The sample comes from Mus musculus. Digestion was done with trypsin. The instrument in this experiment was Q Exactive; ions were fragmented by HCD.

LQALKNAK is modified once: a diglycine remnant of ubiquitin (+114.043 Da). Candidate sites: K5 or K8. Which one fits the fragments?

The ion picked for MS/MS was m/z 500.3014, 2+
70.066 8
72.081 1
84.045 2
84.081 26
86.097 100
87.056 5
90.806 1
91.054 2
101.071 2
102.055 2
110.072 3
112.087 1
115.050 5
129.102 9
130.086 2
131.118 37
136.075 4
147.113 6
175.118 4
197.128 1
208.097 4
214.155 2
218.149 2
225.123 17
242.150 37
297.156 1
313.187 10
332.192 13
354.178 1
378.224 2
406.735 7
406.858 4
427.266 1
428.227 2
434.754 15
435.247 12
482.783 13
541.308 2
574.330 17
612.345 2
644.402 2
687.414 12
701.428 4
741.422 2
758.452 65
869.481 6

LQALK[GG]NAK, modified at K5. With the modification on K5 there is a fit to y1 at 147.113 and y2 at 218.149; with it on K8 there is not.

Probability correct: 99%
Assigned peaks:
* 84.045 = immonium Q-NH3
* 84.081 = immonium K-NH3
* 86.097 = immonium L/I
* 87.056 = immonium N
* 101.071 = immonium Q
* 129.102 = y1-H2O
* 130.086 = y1-NH3
* 147.113 = y1
* 214.155 = a2
* 218.149 = y2
* 225.123 = b2-NH3
* 242.150 = b2
* 313.187 = b3
* 332.192 = y3
* 427.266 = int ALK[GG]
* 428.227 = int K[GG]NA
* 435.247 = y7-NH3++
* 541.308 = int ALK[GG]N
* 574.330 = y4
* 687.414 = y5
* 741.422 = y6-NH3
* 758.452 = y6
* 869.481 = y7-NH3